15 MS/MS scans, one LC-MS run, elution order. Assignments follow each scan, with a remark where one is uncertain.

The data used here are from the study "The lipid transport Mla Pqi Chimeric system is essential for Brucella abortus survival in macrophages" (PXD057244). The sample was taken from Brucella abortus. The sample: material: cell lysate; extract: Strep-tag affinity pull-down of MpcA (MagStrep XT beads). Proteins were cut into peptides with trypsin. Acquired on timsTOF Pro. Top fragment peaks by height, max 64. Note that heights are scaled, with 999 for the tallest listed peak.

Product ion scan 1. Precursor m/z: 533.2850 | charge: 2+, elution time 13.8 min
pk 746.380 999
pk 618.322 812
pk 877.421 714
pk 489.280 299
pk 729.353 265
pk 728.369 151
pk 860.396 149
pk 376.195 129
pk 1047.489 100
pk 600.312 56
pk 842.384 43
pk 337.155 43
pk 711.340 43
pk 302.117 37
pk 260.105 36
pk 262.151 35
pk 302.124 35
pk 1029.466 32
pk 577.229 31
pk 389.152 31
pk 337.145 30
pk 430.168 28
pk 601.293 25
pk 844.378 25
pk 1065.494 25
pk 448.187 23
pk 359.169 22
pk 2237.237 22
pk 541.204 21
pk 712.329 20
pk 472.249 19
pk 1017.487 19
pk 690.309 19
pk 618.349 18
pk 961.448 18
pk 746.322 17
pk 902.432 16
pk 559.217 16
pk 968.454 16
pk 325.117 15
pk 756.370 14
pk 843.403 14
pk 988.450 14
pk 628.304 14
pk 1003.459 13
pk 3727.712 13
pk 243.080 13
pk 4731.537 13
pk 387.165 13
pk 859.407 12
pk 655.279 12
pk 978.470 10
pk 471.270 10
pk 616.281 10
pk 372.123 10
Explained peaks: no assignments
Best candidate: unassigned
Observed mass: 1064.555 Da
Seems to contain ions of: STMQELNSR [z=2] - y2 262.151, y3 376.195, b4 448.187, y4 489.280, b5 577.229, y5 618.322, b6 690.309, y6 746.380, y7 877.421, y8 978.470

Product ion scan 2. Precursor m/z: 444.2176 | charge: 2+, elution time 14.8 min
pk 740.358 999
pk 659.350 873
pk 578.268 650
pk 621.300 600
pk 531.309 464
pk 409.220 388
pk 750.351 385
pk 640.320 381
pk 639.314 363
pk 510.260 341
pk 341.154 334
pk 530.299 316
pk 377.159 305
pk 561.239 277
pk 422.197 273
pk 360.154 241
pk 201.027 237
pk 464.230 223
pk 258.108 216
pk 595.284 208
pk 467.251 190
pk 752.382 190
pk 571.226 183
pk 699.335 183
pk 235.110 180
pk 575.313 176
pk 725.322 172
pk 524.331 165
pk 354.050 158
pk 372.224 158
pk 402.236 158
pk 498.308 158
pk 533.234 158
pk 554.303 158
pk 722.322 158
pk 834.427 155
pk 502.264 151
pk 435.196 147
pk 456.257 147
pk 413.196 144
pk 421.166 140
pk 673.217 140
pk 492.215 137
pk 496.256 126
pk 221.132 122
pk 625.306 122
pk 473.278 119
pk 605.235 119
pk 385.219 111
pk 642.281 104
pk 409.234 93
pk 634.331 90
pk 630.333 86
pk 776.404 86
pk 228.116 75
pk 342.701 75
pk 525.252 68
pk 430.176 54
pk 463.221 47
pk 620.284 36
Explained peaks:
mz,ion
221.132,a2
360.154,b3-H2O
409.220,y3
510.260,y4
621.300,y5-H2O
639.314,y5
740.358,y6
Best candidate: FTETAYR (0.98)
Mass error: +2.4 ppm | From protein: Processing protease (BruAb1_0505, Q57EN8) | Observed mass: 886.421 Da

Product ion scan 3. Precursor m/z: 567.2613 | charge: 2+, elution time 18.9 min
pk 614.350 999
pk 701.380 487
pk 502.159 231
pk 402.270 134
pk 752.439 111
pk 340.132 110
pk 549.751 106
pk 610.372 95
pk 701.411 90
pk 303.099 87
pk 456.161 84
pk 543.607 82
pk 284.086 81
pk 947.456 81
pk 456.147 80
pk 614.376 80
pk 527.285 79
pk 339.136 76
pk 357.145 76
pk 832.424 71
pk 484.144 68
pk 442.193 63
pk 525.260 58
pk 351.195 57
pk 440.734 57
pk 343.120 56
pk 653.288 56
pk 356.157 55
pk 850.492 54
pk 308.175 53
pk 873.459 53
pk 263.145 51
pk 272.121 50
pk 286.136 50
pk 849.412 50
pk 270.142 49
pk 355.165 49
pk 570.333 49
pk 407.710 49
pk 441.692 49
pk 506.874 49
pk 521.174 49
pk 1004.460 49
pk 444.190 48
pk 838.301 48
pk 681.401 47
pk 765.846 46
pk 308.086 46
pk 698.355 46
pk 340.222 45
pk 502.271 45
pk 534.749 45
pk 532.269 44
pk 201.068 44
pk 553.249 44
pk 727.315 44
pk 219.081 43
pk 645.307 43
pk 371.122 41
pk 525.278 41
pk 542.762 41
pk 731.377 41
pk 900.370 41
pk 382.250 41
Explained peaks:
mz,ion
201.068,int. MS-H2O
219.081,int. MS
284.086,b3-H2O
351.195,y7++
402.270,y4
407.710,y8-H2O++
502.159,b5-H2O
614.350,y6
701.380,y7
832.424,y8
947.456,y9
1004.460,y10
Best candidate: EGDMSPDAAIK (0.99)
Mass error: +0.9 ppm | From protein: Dienelactone hydrolase domain protein (BruAb1_0061, Q57FV5) | Observed mass: 1132.508 Da

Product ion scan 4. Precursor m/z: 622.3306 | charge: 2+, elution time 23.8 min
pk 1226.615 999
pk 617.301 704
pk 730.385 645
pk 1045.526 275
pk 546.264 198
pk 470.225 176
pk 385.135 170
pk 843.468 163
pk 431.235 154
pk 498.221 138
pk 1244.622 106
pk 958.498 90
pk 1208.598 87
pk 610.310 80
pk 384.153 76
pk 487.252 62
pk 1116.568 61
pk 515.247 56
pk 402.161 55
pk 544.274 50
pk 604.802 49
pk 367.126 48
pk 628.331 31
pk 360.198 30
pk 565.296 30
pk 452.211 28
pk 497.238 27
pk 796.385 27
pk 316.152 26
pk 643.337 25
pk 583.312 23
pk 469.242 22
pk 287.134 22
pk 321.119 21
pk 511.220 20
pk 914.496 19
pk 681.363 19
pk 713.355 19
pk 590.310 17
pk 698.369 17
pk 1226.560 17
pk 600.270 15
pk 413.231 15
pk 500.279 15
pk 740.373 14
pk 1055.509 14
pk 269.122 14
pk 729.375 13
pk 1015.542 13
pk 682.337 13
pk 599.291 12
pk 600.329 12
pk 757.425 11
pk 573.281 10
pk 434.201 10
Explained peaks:
mz,ion
360.198,y3
413.231,y8-H2O++
431.235,y4
643.337,b6
682.337,b7-H2O
713.355,y7-NH3
730.385,y7
843.468,y8
Best candidate: TDALLEGIAANR (0.65) or none of these (0.35)
Observed mass: 1242.647 Da

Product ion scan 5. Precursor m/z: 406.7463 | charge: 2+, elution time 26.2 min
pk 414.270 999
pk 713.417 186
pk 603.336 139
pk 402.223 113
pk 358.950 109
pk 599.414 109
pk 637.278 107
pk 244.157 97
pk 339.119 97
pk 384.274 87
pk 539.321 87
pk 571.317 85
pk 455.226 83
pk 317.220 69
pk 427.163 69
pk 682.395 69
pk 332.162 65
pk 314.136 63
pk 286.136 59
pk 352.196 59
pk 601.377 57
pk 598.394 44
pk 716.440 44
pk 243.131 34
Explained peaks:
mz,ion
286.136,b3
317.220,y3
414.270,y4
598.394,y6
713.417,y7
Best candidate: VDAIPGIK (0.99)
Mass error: -2.8 ppm | From protein: ABC transporter, permease protein (BruAb1_0837, Q57DT0) | Observed mass: 811.478 Da

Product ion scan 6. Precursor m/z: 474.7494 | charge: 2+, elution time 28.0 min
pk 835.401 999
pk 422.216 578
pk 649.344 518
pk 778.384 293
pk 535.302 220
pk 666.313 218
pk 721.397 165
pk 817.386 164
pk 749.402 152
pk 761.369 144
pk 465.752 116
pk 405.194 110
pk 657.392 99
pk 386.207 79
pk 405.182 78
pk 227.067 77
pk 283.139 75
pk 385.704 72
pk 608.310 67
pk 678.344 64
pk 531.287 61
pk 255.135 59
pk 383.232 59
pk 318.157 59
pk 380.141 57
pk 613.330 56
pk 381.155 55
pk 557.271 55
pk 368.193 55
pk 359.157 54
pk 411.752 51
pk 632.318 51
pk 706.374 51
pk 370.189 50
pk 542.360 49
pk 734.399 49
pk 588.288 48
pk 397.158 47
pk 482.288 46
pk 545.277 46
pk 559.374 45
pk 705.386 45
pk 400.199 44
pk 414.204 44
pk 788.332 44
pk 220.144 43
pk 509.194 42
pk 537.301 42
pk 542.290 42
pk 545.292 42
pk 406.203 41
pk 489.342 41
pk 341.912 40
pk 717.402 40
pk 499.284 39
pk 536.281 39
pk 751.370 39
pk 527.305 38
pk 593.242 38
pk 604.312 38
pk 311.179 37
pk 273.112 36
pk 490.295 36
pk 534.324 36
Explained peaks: no assignments
Best candidate: no reliable match
Observed mass: 947.484 Da

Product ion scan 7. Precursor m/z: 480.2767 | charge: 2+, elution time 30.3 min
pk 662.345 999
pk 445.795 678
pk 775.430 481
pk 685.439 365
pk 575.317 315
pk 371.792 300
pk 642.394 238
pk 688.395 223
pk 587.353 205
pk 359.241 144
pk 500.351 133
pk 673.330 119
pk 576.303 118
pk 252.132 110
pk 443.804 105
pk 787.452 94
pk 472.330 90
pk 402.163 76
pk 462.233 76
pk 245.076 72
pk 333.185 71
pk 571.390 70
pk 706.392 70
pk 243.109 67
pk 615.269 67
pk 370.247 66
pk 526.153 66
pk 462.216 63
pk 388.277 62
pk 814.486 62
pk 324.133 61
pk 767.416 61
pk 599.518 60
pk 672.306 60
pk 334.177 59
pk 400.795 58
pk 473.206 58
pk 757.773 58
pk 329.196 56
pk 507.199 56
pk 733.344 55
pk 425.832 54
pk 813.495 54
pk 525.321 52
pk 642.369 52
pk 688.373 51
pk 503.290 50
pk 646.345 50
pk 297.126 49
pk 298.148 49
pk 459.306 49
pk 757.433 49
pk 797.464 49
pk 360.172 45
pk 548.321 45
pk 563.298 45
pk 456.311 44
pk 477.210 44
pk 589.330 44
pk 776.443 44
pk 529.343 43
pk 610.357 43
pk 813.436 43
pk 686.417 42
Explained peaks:
mz,ion
333.185,y3
462.233,y4
575.317,y5
662.345,y6
757.433,y7-H2O
767.416,b8-H2O
775.430,y7
Best candidate: ALISLEGTR (0.85) or none of these (0.15)
Mass error: -6.1 ppm | From protein: PcaH, protocatechuate 3,4-dioxygenase, beta subunit (pcaH, Q578D7) | Observed mass: 958.539 Da
Probable co-eluting peptide: FQNALLVR [z=2] - y4 500.351, y5 571.390, y6 685.439, y7 813.495

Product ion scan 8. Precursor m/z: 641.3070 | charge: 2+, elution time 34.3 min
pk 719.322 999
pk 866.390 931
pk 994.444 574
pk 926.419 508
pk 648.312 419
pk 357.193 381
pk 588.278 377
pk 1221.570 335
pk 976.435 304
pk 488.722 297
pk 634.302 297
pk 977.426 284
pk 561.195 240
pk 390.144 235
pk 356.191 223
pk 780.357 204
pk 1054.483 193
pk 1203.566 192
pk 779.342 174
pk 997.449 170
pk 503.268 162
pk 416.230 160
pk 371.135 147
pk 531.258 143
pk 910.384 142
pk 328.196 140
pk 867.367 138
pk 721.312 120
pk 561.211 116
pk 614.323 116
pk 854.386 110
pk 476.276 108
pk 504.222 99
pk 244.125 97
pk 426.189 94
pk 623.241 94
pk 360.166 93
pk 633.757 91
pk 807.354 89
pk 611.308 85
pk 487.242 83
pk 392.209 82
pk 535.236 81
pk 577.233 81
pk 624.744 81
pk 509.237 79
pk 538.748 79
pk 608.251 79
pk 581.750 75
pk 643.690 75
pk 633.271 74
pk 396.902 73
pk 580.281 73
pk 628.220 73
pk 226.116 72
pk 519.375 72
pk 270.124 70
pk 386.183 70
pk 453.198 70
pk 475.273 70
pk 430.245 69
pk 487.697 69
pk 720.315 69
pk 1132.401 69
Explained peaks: no assignments
Best candidate: no reliable match
Observed mass: 1280.599 Da

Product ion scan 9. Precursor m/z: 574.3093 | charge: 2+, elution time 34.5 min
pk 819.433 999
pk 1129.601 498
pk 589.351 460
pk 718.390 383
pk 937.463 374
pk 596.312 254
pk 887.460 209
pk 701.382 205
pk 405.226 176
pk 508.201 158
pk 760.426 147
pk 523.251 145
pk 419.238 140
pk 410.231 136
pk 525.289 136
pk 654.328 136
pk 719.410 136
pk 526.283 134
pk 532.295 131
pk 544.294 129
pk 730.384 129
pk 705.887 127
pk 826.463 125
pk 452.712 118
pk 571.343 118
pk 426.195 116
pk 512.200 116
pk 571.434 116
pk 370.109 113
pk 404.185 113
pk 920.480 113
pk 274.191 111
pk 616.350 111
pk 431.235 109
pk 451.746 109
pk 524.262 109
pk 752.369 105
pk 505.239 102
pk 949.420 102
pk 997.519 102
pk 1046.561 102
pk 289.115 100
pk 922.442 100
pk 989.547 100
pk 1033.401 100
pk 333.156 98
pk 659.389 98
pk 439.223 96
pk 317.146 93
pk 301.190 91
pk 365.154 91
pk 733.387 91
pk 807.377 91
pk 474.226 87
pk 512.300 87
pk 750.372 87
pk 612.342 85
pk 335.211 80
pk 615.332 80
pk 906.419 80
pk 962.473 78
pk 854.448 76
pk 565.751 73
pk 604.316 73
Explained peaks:
mz,ion
410.231,y7++
419.238,y3
589.351,y5
718.390,y6
819.433,y7
989.547,y9
1046.561,y10
Best candidate: TGGLTEGLIMR (0.99)
Mass error: -2.3 ppm | From protein: Dipeptide epimerase (BruAb1_1023, Q57DB1) | Observed mass: 1146.604 Da

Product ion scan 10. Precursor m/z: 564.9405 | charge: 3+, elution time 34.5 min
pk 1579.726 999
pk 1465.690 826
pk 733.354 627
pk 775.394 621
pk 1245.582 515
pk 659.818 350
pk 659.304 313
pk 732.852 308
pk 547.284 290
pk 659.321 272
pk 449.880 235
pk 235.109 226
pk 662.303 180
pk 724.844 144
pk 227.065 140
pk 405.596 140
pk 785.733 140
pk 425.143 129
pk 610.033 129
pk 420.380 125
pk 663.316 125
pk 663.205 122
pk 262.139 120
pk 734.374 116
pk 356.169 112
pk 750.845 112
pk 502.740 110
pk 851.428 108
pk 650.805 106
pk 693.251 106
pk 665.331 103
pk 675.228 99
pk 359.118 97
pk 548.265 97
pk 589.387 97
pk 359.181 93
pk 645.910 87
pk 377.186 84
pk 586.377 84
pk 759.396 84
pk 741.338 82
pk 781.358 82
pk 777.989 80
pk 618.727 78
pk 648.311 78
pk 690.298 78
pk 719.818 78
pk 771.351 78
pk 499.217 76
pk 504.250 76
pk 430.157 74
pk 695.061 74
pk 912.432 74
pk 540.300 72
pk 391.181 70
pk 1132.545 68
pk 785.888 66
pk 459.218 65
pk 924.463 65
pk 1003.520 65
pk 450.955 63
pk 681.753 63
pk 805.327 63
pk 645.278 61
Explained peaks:
mz,ion
262.139,y2
359.118,int. NED
391.181,y3
430.157,int. ANED
547.284,y4
645.278,y5-NH3
650.805,y11-NH3++
659.321,y11++
659.818,y11++ isotope
662.303,y5
690.298,b6
732.852,y12++
775.394,y6
781.358,y13-H2O++
805.327,b7
1003.520,y8
1132.545,y9
1579.726,y13
Best candidate: LDFANEDILDREDK (0.99)
Mass error: -0.3 ppm | From protein: Oligopeptide ABC transporter, periplasmic oligopeptide-binding protein (BruAb2_0685, Q577U2) | Observed mass: 1691.800 Da

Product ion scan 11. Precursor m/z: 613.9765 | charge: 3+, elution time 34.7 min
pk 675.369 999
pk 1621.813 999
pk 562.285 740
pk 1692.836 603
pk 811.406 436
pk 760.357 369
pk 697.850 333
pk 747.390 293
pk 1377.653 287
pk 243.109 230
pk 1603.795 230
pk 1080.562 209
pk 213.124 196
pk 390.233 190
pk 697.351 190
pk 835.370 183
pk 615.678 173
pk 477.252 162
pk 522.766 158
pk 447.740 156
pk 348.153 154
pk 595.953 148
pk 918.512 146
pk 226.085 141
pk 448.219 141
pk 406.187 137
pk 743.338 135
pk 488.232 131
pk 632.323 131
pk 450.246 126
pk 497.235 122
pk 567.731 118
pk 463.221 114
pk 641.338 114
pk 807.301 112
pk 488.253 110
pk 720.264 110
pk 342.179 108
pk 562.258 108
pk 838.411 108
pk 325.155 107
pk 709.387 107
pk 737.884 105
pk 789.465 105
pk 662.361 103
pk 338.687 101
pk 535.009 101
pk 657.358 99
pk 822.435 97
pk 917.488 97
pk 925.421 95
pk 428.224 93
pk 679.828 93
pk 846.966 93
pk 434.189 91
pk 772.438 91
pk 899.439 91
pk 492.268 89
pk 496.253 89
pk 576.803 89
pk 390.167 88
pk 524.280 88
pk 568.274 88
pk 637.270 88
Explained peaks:
mz,ion
243.109,int. NQ
342.179,int. VNQ
348.153,b3
390.233,y3
450.246,y8-H2O++
488.232,y4-NH3
562.285,y5
657.358,y6-H2O
675.369,y6
697.351,y12++
737.884,y13-H2O++
743.338,b7-NH3
760.357,b7
811.406,y14++
838.411,b15-H2O++
917.488,y8
1080.562,y9
1603.795,y14-H2O
1621.813,y14
1692.836,y15
Best candidate: FAEVNQAYEIIGDKDK (0.99)
Mass error: +1.4 ppm | From protein: Chaperone protein DnaJ, hypothetical (BruAb1_0441, Q57EU7) | Observed mass: 1838.908 Da

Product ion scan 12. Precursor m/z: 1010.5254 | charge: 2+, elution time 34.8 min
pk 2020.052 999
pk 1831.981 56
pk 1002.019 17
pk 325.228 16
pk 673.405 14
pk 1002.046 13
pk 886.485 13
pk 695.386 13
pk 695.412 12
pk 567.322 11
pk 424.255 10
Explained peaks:
mz,ion
673.405,y7
695.386,b8-H2O
1002.019,parent-NH3++
1831.981,y19
2020.052,parent
Best candidate: STPAALATLGDHPDGGAITVR (0.60) or none of these (0.40)
Observed mass: 2019.036 Da

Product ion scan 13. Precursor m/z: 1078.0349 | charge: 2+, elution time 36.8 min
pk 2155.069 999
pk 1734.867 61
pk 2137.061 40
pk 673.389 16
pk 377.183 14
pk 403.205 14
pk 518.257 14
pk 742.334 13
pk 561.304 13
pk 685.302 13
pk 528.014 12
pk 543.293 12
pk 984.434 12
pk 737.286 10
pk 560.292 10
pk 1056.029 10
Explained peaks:
mz,ion
403.205,b4-H2O
518.257,b5
673.389,y6
685.302,b13++
984.434,b9
1734.867,y16
2155.069,parent
Best candidate: ATFTPHVDDGDNVIIINADK (0.90)
Mass error: -1.9 ppm | From protein: Large ribosomal subunit protein uL13 (rplM, Q57DW1) | Observed mass: 2154.055 Da

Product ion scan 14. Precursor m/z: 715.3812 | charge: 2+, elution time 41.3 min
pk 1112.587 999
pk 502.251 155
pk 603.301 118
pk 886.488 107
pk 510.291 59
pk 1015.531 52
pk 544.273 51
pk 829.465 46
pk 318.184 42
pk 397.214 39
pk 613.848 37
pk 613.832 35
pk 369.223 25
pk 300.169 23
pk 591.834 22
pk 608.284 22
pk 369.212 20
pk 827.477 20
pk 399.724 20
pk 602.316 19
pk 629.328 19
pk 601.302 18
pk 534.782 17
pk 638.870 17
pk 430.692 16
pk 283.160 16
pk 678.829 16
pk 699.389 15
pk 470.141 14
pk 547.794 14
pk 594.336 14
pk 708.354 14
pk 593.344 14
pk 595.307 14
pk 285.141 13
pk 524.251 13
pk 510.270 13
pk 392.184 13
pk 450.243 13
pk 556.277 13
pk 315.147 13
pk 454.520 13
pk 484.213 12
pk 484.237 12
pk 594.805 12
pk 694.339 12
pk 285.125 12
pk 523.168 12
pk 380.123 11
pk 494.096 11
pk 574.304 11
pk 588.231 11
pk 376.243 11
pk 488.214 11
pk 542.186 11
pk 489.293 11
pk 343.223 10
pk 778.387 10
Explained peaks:
mz,ion
300.169,b3-H2O
318.184,b3
484.237,y4-H2O
502.251,y4
510.291,int. PEGLI
544.273,b5
547.794,y10-H2O++
601.302,b6
603.301,y5
827.477,b8
829.465,y7
886.488,y8
1015.531,y9
1112.587,y10
Best candidate: FGLPEGLITPEEK (0.99)
Mass error: -1.5 ppm | From protein: Hypothetical creatinine amidohydrolase (BruAb2_0248, Q579J9) | Observed mass: 1428.748 Da

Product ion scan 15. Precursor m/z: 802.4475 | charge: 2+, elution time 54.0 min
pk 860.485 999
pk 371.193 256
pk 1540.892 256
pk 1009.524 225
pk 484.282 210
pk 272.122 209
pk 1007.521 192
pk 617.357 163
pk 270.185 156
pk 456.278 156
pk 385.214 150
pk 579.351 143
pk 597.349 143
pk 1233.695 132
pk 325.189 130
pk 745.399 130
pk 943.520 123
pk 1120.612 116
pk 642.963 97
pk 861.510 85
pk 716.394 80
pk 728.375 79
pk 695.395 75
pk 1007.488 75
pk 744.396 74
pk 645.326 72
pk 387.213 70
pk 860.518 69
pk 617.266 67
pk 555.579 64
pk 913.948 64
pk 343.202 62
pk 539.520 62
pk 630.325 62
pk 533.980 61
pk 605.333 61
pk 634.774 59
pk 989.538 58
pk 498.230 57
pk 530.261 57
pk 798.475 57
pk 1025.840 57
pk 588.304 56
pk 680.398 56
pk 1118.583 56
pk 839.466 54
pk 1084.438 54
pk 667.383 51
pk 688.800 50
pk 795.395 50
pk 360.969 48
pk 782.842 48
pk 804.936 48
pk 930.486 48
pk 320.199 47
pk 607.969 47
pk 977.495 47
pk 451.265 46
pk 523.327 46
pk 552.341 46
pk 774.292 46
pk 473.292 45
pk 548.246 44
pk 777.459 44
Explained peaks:
mz,ion
272.122,b3
371.193,b4
484.282,b5
530.261,int. PFGLD
579.351,b6-H2O
597.349,b6
617.357,y11++
680.398,b7-CH4SO
695.395,y13++
744.396,b7
860.485,y8
943.520,y9-CH4SO
1007.521,y9
1120.612,y10
1233.695,y11
Best candidate: VDGVLLM[+15.9949]PFGLDLAK (0.90)
Mass error: +7.1 ppm | From protein: Invasion protein B homolog BruAb1_0366 (BruAb1_0366, Q57F20) | Observed mass: 1602.880 Da